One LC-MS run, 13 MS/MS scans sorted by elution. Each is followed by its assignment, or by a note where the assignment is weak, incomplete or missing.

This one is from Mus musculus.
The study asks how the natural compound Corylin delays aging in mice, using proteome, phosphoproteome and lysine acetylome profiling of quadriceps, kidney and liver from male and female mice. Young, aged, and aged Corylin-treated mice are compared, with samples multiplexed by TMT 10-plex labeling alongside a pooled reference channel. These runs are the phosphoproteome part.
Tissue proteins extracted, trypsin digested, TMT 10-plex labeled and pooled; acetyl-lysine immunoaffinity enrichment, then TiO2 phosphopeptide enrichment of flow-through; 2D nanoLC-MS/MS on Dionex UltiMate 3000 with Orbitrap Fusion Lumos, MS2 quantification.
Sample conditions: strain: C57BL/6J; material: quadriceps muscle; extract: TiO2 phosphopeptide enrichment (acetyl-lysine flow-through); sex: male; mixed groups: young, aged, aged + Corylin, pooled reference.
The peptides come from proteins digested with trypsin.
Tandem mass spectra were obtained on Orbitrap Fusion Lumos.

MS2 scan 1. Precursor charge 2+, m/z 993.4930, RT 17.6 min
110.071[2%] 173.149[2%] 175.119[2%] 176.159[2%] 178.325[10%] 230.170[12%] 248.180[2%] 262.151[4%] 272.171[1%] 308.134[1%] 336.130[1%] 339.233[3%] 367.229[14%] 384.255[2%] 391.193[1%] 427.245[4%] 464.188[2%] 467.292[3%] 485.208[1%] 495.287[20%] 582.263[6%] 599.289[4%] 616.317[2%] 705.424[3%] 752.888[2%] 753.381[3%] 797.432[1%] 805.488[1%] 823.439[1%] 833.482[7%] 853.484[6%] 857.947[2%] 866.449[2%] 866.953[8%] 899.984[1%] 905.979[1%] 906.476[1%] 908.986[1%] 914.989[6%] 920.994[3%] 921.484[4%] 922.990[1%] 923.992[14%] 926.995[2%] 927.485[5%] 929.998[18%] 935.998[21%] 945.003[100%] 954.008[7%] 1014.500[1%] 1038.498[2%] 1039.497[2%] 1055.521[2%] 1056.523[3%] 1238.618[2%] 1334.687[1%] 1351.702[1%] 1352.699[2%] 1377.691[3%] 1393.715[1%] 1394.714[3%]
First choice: (tmt)-HQPLQPTGPSS(ph)RESR
Confidence in the match: favoured, 70%
Not ruled out: (tmt)-HQPLQPTGPS(ph)SRESR (outside chance, 20%); (tmt)-HQPLQPT(ph)GPSSRESR (outside chance, 5%)
Too few site-determining ions to place the modification firmly.
Peak labels (best match): 495.29 b2, 367.23 b1, 230.17 whole tag, 833.48 b5, 262.15 y2, 467.29 a2, 339.23 a1, 705.42 b4, 1056.52 y10-H3PO4+i, 175.12 y1, 1055.52 y10-H3PO4, 110.07 H immonium, 616.32 y5-H3PO4, 805.49 a5, 391.19 y3, 1393.72 y13-H3PO4

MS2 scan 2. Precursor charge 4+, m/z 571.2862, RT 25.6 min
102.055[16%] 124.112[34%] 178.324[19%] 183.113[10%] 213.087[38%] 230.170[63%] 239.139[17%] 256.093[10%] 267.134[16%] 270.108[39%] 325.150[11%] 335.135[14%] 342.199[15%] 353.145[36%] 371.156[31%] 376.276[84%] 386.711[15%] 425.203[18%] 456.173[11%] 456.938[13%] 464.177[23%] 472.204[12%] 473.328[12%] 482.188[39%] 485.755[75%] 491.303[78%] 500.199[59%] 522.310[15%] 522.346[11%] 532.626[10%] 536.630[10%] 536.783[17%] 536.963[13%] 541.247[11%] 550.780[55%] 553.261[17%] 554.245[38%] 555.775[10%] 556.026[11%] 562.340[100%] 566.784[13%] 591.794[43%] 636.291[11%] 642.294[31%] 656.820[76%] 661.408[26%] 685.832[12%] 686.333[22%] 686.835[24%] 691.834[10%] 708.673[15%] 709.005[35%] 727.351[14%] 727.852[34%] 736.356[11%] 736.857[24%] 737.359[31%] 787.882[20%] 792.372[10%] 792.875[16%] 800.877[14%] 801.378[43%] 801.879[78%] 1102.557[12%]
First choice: (tmt)-QREEQAEPDGTEVADK(tmt) with a sodium ion in place of a proton (+21.982 Da) (unlocalised)
Confidence in the match: probable, 90%
Peak labels: 562.34 y3, 376.28 y1, 491.30 y2, 656.82 b9²⁺, 485.76 y7²⁺, 230.17 whole tag, 550.78 b7²⁺, 591.79 y9²⁺, 270.11 internal-PDG, 371.16 internal-PDGT, 661.41 y4, 102.06 E immonium, 386.71 b4²⁺, 566.78 precursor-H2O⁴⁺, 691.83 y11²⁺

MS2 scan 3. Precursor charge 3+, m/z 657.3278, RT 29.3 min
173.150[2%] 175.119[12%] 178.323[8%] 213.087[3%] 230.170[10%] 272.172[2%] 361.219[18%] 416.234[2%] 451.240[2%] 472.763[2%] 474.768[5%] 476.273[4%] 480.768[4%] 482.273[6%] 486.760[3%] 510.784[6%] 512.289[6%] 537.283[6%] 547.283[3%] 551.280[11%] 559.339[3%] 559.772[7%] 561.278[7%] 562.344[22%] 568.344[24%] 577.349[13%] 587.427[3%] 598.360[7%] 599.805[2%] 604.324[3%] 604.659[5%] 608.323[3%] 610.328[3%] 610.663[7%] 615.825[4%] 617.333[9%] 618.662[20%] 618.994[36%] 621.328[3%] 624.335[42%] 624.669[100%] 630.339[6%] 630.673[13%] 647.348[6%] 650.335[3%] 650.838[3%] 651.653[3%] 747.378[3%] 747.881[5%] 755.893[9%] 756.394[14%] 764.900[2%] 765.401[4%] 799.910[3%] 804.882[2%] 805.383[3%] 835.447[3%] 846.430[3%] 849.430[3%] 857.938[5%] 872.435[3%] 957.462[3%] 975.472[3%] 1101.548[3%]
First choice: (tmt)-GERS(ph)VREVAEADSVR with an M+1 precursor
Confidence in the match: probable, 95%
Theoretical neutral mass: 1967.9629 Da
Peak labels: 624.67 precursor-H3PO4³⁺+i, 624.34 precursor-H3PO4³⁺, 361.22 y3, 756.39 b12-H3PO4²⁺+i, 175.12 y1, 230.17 whole tag, 755.89 b12-H3PO4²⁺, 615.83 y11²⁺, 846.43 y8, 650.84 y12-H3PO4²⁺+i, 547.28 y5, 805.38 b12²⁺+i, 957.46 y9-H2O, 975.47 y9, 650.34 y12-H3PO4²⁺, 416.23 b2, 804.88 b12²⁺

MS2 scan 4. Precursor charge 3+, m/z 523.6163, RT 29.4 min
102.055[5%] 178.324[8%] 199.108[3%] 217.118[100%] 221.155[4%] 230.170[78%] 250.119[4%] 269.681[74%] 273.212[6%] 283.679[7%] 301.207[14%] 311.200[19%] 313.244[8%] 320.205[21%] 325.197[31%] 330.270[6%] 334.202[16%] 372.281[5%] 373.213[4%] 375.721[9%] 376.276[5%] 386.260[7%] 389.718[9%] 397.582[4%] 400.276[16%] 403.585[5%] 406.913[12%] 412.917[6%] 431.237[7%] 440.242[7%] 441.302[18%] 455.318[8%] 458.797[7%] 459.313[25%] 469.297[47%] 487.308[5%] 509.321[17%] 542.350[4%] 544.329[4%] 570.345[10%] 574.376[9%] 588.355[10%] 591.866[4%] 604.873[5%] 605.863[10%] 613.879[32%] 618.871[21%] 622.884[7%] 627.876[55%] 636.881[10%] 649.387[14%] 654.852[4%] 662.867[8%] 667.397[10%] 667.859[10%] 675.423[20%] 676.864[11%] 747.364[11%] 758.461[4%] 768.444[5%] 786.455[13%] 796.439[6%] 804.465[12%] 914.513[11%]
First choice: (tmt)-AVS(ph)PTETK(tmt)PT
Confidence in the match: probable, 95%
Theoretical neutral mass: 1567.8264 Da
Peak labels: 217.12 y2, 230.17 whole tag, 627.88 b8-H3PO4²⁺, 469.30 b3-H3PO4, 675.42 y4, 400.28 b2, 301.21 b1, 786.46 y5-H2O, 804.47 y5, 747.36 b5-H2O, 676.86 b8²⁺, 588.36 internal-ETK(tmt), 570.35 internal-ETK(tmt)-H2O, 667.40 b5-H3PO4, 667.86 b8-H2O²⁺, 574.38 y3, 796.44 b6-H3PO4, 273.21 a1, 102.06 y1-H2O, 372.28 a2, 199.11 y2-H2O

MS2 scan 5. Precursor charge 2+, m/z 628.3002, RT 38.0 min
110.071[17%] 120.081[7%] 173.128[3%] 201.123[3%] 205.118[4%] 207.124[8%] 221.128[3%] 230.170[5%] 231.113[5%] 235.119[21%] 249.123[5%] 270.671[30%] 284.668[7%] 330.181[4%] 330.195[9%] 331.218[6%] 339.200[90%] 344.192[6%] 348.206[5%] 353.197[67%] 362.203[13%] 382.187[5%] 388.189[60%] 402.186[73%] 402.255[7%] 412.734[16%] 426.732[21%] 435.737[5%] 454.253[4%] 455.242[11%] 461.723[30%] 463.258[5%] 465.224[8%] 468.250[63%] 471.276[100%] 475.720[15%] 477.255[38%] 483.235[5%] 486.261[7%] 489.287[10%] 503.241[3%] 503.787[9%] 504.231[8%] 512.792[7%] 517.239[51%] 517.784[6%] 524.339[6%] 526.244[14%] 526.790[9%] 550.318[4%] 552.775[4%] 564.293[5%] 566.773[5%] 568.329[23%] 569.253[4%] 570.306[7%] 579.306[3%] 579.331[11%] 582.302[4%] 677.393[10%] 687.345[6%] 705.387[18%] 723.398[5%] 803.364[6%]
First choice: (tmt)-TAS(ph)PHFTVS
Confidence in the match: secure, 99%
Theoretical neutral mass: 1254.5849 Da
Peak labels: 471.28 b3-H3PO4, 402.19 b5²⁺, 353.20 b5-H3PO4²⁺, 517.24 b7-H2O²⁺, 477.26 b7-H3PO4²⁺, 568.33 b4-H3PO4, 235.12 internal-PH, 426.73 b6-H3PO4²⁺, 705.39 b5-H3PO4, 110.07 H immonium, 475.72 b6²⁺, 526.24 b7²⁺, 526.79 b8-H3PO4²⁺, 207.12 internal-PH-CO, 120.08 F immonium, 402.26 b2, 803.36 b5, 331.22 b1, 687.35 y6, 249.12 internal-FT, 230.17 whole tag, 382.19 internal-PHF, 483.24 internal-PHFT, 566.77 b8-H2O²⁺, 231.11 internal-FT-H2O, 205.12 y2, 569.25 b3, 582.30 internal-PHFTV, 201.12 internal-TV, 221.13 internal-FT-CO, 579.31 precursor-H3PO4²⁺, 173.13 internal-TV-CO

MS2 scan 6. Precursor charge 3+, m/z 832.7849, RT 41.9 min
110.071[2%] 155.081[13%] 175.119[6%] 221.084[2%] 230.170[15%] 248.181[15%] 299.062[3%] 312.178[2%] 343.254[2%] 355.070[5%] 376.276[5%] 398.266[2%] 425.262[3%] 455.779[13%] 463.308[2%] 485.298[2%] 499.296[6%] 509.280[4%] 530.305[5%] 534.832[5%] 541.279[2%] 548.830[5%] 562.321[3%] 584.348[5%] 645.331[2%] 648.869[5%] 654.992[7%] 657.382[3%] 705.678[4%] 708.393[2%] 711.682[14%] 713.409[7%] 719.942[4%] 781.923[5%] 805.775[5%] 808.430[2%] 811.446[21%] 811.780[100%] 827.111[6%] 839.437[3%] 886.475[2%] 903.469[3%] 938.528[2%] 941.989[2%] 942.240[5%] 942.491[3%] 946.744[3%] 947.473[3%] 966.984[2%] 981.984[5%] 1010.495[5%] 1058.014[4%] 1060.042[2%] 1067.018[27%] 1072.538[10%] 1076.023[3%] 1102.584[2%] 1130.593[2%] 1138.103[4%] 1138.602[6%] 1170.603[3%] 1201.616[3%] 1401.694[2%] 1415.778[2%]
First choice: (tmt)-K(tmt)HADTVAELGEQIDNLQR with an M+1 precursor
Confidence in the match: probable, 85%
Theoretical neutral mass: 2494.3545 Da
Peak labels: 230.17 whole tag, 455.78 b4²⁺, 1072.54 y9, 175.12 y1, 530.31 y4, 110.07 H immonium, 398.27 b3²⁺, 886.48 y7, 645.33 y5

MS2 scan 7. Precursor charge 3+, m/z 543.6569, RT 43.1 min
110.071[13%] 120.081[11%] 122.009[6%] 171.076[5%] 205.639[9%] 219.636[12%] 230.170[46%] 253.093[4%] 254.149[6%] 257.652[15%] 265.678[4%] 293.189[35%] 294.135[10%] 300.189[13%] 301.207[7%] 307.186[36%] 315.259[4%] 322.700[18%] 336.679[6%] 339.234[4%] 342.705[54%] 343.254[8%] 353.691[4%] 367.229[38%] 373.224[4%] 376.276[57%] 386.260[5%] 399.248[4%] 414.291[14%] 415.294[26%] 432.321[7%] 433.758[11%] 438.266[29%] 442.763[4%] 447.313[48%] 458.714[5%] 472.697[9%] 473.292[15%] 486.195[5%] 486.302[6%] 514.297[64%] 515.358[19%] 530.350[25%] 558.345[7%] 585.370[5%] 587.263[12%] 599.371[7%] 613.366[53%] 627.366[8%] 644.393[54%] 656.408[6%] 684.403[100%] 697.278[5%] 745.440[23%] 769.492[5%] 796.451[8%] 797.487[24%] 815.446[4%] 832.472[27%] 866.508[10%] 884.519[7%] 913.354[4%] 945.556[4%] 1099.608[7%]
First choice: (tmt)-HFVALSTNT(-h2o)AK(tmt)
Confidence in the match: probable, 90%
Theoretical neutral mass: 1627.9452 Da
Peak labels: 684.40 b4, 514.30 b2, 376.28 y1, 342.71 b4²⁺, 644.39 y4, 613.37 b3, 447.31 y2, 230.17 whole tag, 367.23 b1, 307.19 b3²⁺, 832.47 y6, 530.35 y3, 797.49 b5, 745.44 y5, 322.70 y4²⁺, 257.65 b2²⁺, 110.07 H immonium, 120.08 F immonium, 433.76 b6-H2O²⁺, 866.51 b6-H2O, 627.37 y4-NH3, 884.52 b6, 1099.61 b8, 656.41 a4, 486.30 a2, 769.49 a5, 585.37 a3, 339.23 a1, 373.22 y5²⁺, 265.68 y3²⁺, 399.25 b5²⁺, 442.76 b6²⁺, 945.56 y7, 815.45 y6-NH3

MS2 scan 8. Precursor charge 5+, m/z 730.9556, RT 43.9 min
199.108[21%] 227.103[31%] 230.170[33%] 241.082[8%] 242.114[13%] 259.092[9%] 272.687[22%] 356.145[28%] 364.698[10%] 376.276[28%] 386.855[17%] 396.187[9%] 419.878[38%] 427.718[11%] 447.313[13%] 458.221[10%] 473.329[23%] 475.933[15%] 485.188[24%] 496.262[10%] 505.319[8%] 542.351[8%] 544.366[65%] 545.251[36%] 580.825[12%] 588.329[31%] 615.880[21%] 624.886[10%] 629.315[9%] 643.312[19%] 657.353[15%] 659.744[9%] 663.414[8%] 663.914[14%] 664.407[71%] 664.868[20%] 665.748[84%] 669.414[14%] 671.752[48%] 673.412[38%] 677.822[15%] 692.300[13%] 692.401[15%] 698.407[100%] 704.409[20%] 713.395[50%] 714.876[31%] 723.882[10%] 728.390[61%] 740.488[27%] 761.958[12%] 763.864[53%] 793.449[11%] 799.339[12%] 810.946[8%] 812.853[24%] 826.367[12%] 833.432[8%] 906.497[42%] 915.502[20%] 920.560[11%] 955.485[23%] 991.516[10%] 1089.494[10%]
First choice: (tmt)-RSDS(ph)APPS(ph)PVSATVPEEEPPAPRS(ph)PVPAK(tmt)
Confidence in the match: probable, 85%
Not ruled out: (tmt)-RS(ph)DSAPPS(ph)PVSATVPEEEPPAPRS(ph)PVPAK(tmt) (outside chance, 10%)
Too few site-determining ions to place the modification firmly.
Theoretical neutral mass: 3649.7237 Da
Peak labels (best match): 664.41 y11-H3PO4²⁺, 544.37 y3, 728.39 b5-H3PO4, 713.40 y11²⁺, 906.50 y15-H3PO4²⁺, 545.25 b8-H3PO4²⁺, 230.17 whole tag, 588.33 b3, 227.10 internal-PE, 356.15 internal-PEE, 376.28 y1, 740.49 y5, 485.19 internal-PEEE, 812.85 b13-H2O²⁺, 955.49 y15²⁺, 272.69 y3²⁺, 199.11 internal-PE-CO, 615.88 y10-H3PO4²⁺, 664.87 y10²⁺, 643.31 b10-H3PO4²⁺, 475.93 y11³⁺, 657.35 b4-H3PO4, 692.30 b10²⁺, 447.31 y2, 826.37 b5, 580.83 y8²⁺, 793.45 y13-H3PO4²⁺, 364.70 b5-H3PO4²⁺, 1089.49 b8-H3PO4, 259.09 internal-EE, 241.08 internal-EE-H2O, 833.43 y13-H2O²⁺

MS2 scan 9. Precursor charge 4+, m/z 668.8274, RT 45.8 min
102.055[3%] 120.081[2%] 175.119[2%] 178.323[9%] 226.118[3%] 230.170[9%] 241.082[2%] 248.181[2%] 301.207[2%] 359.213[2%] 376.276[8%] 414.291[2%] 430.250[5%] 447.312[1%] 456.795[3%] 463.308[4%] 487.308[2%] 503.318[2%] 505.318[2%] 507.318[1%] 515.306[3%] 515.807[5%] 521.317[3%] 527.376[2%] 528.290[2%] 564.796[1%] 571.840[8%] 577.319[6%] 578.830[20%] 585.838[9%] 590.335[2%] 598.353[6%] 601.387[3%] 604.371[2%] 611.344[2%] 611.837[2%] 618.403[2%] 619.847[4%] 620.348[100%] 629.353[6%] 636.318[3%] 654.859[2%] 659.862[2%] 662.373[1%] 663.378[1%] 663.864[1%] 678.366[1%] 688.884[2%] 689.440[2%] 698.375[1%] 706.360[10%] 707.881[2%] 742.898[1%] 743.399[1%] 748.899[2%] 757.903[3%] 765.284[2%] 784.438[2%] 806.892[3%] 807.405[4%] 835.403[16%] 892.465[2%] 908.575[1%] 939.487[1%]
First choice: (tmt)-EAFEQ(deam)PQTSS(ph)TPPRDLDSK(tmt)
Confidence in the match: probable, 85%
Theoretical neutral mass: 2671.2784 Da
Peak labels: 620.35 y9-H2O²⁺, 578.83 y8²⁺, 835.40 b5, 706.36 b4, 230.17 whole tag, 376.28 y1, 629.35 y9²⁺, 577.32 b3, 430.25 b2, 807.41 a5, 463.31 y2, 102.06 E immonium, 226.12 internal-PQ, 757.90 y12-H3PO4²⁺, 806.89 y12²⁺, 120.08 F immonium, 359.21 b1, 663.86 y10-H3PO4²⁺, 678.37 a4

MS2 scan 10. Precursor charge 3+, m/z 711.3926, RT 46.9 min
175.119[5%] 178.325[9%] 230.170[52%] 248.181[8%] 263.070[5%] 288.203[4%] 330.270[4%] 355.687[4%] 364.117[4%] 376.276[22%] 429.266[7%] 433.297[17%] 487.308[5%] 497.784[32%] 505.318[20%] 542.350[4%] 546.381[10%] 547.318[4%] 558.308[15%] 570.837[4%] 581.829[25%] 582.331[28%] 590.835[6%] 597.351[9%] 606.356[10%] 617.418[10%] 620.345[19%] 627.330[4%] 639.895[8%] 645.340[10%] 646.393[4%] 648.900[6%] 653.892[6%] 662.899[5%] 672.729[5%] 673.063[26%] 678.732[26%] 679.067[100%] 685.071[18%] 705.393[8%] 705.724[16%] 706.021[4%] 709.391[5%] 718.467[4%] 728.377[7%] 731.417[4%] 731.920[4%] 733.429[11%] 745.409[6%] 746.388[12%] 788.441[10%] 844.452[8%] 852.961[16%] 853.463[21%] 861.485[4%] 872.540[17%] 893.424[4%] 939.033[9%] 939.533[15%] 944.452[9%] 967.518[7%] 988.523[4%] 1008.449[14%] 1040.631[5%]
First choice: (tmt)-YK(tmt)EDVS(ph)PGTAIGK(tmt)
Confidence in the match: secure, 99%
Theoretical neutral mass: 2131.1535 Da
Peak labels: 230.17 whole tag, 497.78 b4²⁺, 582.33 b6-H3PO4²⁺+i, 678.73 precursor-H3PO4³⁺, 581.83 b6-H3PO4²⁺, 376.28 y1, 872.54 y7, 433.30 y2, 705.72 precursor-H2O³⁺+i, 617.42 y4, 546.38 y3, 705.39 precursor-H2O³⁺, 709.39 b9-H3PO4²⁺, 1040.63 y9-H3PO4, 718.47 y5, 547.32 b5²⁺

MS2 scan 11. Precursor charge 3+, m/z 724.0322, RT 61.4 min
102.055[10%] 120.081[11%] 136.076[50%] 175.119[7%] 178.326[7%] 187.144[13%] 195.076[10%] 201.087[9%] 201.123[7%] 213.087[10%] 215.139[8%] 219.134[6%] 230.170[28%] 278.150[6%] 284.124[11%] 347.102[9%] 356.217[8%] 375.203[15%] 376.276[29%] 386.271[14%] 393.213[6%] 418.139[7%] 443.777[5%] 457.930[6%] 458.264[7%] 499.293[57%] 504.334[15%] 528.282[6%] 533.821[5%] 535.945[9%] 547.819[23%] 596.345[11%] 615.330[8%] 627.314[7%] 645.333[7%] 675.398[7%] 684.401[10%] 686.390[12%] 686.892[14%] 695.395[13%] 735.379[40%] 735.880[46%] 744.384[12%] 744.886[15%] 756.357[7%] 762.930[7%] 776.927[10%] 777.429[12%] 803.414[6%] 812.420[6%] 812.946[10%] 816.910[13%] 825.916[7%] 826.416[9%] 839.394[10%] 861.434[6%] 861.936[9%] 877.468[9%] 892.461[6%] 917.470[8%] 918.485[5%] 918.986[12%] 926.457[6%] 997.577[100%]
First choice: (tmt)-RPLGNFT(ph)PPPTYAETLS
Confidence in the match: secure, 99%
Theoretical neutral mass: 2169.0710 Da
Peak labels: 997.58 b7-H3PO4, 499.29 b7-H3PO4²⁺, 136.08 Y immonium, 735.88 b11-H2O²⁺+i, 735.38 b11-H2O²⁺, 230.17 whole tag, 547.82 b8-H3PO4²⁺, 744.89 b11²⁺+i, 386.27 b1, 816.91 b12-H2O²⁺, 187.14 internal-TL-CO, 695.40 b11-H3PO4²⁺, 744.38 b11²⁺, 777.43 b12-H3PO4²⁺+i, 596.35 b9-H3PO4²⁺, 120.08 F immonium, 776.93 b12-H3PO4²⁺, 102.06 E immonium, 826.42 b12²⁺+i, 201.09 internal-AE, 861.94 b13²⁺+i, 215.14 internal-TL, 825.92 b12²⁺, 201.12 y2-H2O, 627.31 internal-PPPTYA, 645.33 b9²⁺, 393.21 internal-PPPT, 219.13 y2, 861.43 b13²⁺

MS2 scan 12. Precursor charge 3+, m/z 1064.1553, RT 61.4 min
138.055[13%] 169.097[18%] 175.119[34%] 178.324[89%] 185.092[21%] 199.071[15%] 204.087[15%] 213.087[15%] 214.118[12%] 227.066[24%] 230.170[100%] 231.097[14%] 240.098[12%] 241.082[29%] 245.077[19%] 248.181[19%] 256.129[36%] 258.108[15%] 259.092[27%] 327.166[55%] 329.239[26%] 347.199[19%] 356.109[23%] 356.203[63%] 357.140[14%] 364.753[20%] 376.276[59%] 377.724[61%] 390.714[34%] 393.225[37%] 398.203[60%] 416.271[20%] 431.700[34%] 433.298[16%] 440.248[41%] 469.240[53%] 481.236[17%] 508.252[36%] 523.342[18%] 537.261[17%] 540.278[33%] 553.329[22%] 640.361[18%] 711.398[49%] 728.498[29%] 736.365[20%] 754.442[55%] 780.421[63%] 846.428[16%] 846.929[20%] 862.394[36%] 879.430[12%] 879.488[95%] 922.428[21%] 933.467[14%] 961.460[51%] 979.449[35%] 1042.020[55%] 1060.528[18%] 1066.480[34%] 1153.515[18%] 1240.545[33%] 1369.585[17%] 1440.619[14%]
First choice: (tmt)-VSHSAC(mmts)VVVSGTESEAESSSGGELDDAFR with an M+3 precursor
Confidence in the match: secure, 99%
Theoretical neutral mass: 3186.4284 Da
Peak labels: 230.17 whole tag, 356.20 b5²⁺, 711.40 b5, 393.23 y3, 508.25 y4, 979.45 y9, 1066.48 y10, 175.12 y1, 1240.55 y12, 329.24 b1, 553.33 b3, 922.43 y8, 416.27 b2, 736.37 y6, 347.20 b5-H2O²⁺, 1153.52 y11, 640.36 b4, 1369.59 y13, 1440.62 y14

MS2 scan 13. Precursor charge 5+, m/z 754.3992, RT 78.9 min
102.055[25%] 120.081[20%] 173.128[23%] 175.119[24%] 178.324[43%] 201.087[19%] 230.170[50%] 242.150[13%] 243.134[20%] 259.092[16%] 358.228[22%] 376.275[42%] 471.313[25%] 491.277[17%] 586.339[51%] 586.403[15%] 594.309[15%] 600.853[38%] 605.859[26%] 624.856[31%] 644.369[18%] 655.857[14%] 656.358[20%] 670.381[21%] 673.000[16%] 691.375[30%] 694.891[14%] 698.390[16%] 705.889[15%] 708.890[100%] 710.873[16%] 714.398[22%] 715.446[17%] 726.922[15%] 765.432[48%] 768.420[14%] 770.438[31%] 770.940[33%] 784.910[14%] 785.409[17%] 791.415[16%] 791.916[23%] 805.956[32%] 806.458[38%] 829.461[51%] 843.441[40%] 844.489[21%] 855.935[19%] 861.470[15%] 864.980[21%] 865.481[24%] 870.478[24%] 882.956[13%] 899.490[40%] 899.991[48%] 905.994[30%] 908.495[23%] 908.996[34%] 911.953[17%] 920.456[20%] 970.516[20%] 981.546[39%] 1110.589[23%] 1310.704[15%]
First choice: QIDQEK(tmt)SELQASLEEAEASLEHEEGK(tmt)ILR
Confidence in the match: probable, 90%
Theoretical neutral mass: 3766.9631 Da
Peak labels: 230.17 whole tag, 806.46 y12²⁺+i, 770.94 y11²⁺+i, 805.96 y12²⁺, 770.44 y11²⁺, 905.99 y14²⁺, 605.86 y8²⁺, 102.06 E immonium, 175.12 y1, 870.48 y13²⁺, 670.38 y9²⁺, 970.52 y15²⁺, 785.41 b12-H2O²⁺+i, 726.92 y10²⁺, 861.47 y13-H2O²⁺, 594.31 b8²⁺, 784.91 b12-H2O²⁺, 242.15 b2